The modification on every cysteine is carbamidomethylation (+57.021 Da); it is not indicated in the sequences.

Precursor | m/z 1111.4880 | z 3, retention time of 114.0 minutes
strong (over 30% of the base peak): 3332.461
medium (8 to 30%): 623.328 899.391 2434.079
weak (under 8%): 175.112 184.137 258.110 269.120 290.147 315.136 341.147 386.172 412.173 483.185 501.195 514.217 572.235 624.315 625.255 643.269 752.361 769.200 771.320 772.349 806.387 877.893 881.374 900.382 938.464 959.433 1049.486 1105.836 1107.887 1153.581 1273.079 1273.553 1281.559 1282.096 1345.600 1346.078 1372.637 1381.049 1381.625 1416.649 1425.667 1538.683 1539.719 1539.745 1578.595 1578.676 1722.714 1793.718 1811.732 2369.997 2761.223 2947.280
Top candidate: DAAGADAAQQPSGM(ox)QYGSANTGNSQSVEPHVDR
Match confidence: 99%
Modified residues: oxidation on M14 | Molecular formula: C133H206N44O55S | Calculated monoisotopic mass: 3331.4396 Da | Intensity explained: 83% | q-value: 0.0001 | Order taken from the database: D1-A3, P11-Q15, G17-S18, T21-N23, S24-Q25, S26-V27, P29-V31, D32-R33
Matched peaks: 290.147 = y2, 623.328 = y5, 752.361 = y6, 938.464 = y8, 1153.581 = y10, 1425.667 = y13, 1539.719 = y14, 877.893 = y17^2+, 959.433 = y18^2+, 2434.079 = y23, 1281.559 = y24^2+, 1345.600 = y25^2+, 2761.223 = y26, 1416.649 = y27^2+, 2947.280 = y28, 258.110 = b3, 315.136 = b4, 386.172 = b5, 501.195 = b6, 572.235 = b7, 643.269 = b8, 771.320 = b9, 899.391 = b10, 1578.676 = b16, 1722.714 = b18, 1793.718 = b19, 1049.486 = y9-17, 1273.079 = y24-17^2+, 483.185 = b6-18, 625.255 = b8-18, 881.374 = b10-18, 3332.461 = p

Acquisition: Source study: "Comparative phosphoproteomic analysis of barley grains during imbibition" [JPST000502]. Experimental condition: organism: Hordeum vulgare; strain: Golden Promise; material: embryo; extract: phosphopeptide enrichment (HAMMOC, titania). Digestion: trypsin. Recorded on TripleTOF 5600.